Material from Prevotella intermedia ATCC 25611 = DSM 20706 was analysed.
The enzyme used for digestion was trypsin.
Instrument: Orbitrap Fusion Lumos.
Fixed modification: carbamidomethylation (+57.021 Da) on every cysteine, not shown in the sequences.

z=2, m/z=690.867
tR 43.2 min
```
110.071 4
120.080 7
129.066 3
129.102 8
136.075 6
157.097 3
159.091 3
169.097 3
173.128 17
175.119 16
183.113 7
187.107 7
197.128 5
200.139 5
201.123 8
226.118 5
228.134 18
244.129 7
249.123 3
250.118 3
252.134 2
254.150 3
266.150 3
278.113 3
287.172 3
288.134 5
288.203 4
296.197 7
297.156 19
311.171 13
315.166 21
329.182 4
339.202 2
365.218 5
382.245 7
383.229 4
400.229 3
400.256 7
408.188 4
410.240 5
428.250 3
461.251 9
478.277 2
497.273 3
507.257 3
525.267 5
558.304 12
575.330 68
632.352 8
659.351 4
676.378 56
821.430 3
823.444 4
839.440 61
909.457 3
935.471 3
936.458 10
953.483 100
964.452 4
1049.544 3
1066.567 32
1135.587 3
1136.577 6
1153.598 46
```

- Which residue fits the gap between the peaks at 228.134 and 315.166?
  Between the peaks lies a gap of 87.032, matching serine (S), for which the residue mass is 87.032.

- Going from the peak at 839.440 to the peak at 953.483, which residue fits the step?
  The step is 114.043; asparagine (N) has residue mass 114.043 and matches it.

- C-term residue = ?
  Arginine, R.

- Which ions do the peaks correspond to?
  953.483 (y7); 575.330 (y4); 839.440 (y6); 676.378 (y5); 1153.598 (y9); 1066.567 (y8); 315.166 (b4); 297.156 (b4-18); 228.134 (b3); 173.128 (int. SL-28); 175.119 (y1); 558.304 (y4-17); 936.458 (y7-17); 461.251 (y3-17); 201.123 (int. SL); 129.102 (int. GV-28); 187.107 (int. VS); 244.129 (int. GVS); 400.256 (a5); 183.113 (int. SL-18); 1136.577 (y9-17); 136.075 (imm Y); 226.118 (int. GVS-18); 288.134 (int. PW[Trp->Kynurenin]); 410.240 (b5-18); 200.139 (a3); 525.267 (b6-17); 659.351 (y5-17); 288.203 (y2); 821.430 (y6-18); 278.113 (int. NY); 250.118 (int. NY-28); 1135.587 (y9-18); 935.471 (y7-18); 169.097 (int. VS-18); 287.172 (a4); 159.091 (imm W); 129.066 (b2); 1049.544 (y8-17); 428.250 (b5); 157.097 (int. GV); 478.277 (y3)

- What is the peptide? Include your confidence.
    AGVSLNYTPW[Trp->Kynurenin]LR | 0.90

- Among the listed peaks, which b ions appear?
  b2, b3, b4 and b5.